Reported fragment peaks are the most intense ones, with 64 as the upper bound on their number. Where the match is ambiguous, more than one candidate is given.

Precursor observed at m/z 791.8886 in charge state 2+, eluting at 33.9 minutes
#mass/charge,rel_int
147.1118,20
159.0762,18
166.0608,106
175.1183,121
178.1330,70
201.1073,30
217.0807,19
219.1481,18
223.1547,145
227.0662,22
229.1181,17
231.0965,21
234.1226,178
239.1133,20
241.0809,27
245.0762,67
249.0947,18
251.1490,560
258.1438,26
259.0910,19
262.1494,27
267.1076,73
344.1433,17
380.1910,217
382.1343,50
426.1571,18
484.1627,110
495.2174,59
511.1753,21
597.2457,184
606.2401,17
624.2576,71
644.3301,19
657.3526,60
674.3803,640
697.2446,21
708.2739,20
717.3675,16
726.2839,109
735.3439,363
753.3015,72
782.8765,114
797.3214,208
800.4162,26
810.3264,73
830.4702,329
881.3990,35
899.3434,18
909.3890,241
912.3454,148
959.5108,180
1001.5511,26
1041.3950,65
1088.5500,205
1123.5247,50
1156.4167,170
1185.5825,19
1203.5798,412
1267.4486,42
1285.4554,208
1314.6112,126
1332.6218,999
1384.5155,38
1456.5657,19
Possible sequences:
1. LHEDEEGVPSTTLR, probability 99%
Modified residues: none
Precursor mass error: -0.5 ppm
Bonds covered: 9 of 13
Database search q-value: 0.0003
Measured neutral mass: 1581.763 Da
Residues whose order the peaks leave open: P9-L13
Peak identities: 175.1183 y1, 217.0807 int. ED-28, 223.1547 a2, 227.0662 int. ED-18, 231.0965 int. EE-28, 239.1133 int. HE-28, 241.0809 int. EE-18, 245.0762 int. ED, 249.0947 int. HE-18, 251.1490 b2, 259.0910 int. EE, 267.1076 int. HE, 380.1910 b3, 382.1343 int. HED, 495.2174 b4, 511.1753 int. HEDE, 624.2576 b5, 657.3526 y6-17, 674.3803 y6, 735.3439 y13^2+, 753.3015 b6, 782.8765 precursor-18^2+, 810.3264 b7, 830.4702 y8, 881.3990 a8, 909.3890 b8, 959.5108 y9, 1088.5500 y10, 1203.5798 y11, 1314.6112 y12-18, 1332.6218 y12

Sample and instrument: Derived from Arabidopsis thaliana. Digestion of the proteins employed trypsin.